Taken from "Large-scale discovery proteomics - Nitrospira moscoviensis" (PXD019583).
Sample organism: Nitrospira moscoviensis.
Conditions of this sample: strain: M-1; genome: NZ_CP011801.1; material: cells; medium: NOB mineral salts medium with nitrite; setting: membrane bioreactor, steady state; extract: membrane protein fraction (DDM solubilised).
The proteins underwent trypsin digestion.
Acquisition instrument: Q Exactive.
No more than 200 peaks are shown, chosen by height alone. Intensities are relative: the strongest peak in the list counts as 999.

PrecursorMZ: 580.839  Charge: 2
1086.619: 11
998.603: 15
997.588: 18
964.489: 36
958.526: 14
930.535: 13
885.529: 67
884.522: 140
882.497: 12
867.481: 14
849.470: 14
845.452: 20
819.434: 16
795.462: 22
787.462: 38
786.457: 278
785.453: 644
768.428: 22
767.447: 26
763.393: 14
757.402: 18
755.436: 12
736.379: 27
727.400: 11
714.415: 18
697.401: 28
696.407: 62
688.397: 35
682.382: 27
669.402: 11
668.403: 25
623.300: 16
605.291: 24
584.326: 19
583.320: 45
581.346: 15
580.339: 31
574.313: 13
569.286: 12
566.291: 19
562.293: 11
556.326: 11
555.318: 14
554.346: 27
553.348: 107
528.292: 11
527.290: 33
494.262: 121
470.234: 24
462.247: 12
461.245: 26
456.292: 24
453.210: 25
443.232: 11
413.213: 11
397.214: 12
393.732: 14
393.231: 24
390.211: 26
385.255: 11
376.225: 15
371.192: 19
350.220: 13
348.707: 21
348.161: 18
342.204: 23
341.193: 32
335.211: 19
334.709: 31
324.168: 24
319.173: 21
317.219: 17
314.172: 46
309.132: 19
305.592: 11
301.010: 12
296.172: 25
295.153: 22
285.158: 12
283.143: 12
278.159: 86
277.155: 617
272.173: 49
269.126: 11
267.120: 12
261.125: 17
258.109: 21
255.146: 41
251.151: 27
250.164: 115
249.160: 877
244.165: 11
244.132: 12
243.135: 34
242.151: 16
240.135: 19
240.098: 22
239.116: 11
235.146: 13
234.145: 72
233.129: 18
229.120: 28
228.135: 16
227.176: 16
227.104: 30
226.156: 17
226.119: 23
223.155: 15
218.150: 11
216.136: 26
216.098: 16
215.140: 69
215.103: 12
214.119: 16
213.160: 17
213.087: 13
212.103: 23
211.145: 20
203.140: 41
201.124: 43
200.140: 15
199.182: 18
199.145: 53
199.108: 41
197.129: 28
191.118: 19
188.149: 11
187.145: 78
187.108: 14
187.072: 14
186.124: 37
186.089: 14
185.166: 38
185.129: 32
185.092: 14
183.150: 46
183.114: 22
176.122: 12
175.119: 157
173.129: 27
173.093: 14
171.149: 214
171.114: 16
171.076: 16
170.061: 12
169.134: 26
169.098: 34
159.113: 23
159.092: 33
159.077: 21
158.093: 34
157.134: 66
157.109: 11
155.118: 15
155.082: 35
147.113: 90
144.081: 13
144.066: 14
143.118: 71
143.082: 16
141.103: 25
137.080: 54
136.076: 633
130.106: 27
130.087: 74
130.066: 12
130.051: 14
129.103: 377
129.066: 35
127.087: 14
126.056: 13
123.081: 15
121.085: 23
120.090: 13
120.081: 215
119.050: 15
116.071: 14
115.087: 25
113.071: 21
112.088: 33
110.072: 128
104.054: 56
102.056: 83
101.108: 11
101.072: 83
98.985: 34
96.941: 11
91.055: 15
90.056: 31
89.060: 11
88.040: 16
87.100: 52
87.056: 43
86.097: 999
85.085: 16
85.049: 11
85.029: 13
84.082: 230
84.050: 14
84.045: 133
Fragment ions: 90.056 = y1 | 203.140 = y2 | 688.397 = y6 | 785.453 = y7 | 393.231 = y7^2 | 884.522 = y8 | 277.155 = b2 | 376.225 = b3 | 845.452 = b7 | 185.129 = y2-H2O | 767.447 = y7-H2O | 768.428 = y7-NH3 | 249.160 = a2 | 169.134 = internal VP-CO | 185.092 = internal PS | 185.166 = internal LV-CO | 197.129 = internal VP | 199.182 = internal LL-CO | 213.160 = internal LV | 215.140 = internal EL-CO | 227.176 = internal LL | 243.135 = internal EL | 341.193 = internal PSR | 470.234 = internal PSRE | 583.320 = internal PSREL | 696.407 = internal PSRELL | 84.045 = imm. E-H2O | 86.097 = imm. L/I | 102.056 = imm. E | 112.088 = imm. R-NH3 | 136.076 = imm. Y | 87.100 = imm. L/I M+1 | 137.080 = imm. Y M+1 | 250.164 = a2 M+1 | 278.159 = b2 M+1 | 393.732 = y7^2 M+1 | 584.326 = internal PSREL M+1 | 786.457 = y7 M+1 | 787.462 = y7 M+2 | 885.529 = y8 M+1
Proposed peptide: YLVPSRELLA (98%)
Modified residues: none
Calculated monoisotopic mass: 1159.6601 Da
Bond coverage: 6 of 9
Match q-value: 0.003
Measured neutral mass: 1159.663 Da
Stretches of unproven order: Y1-L2, S5-E7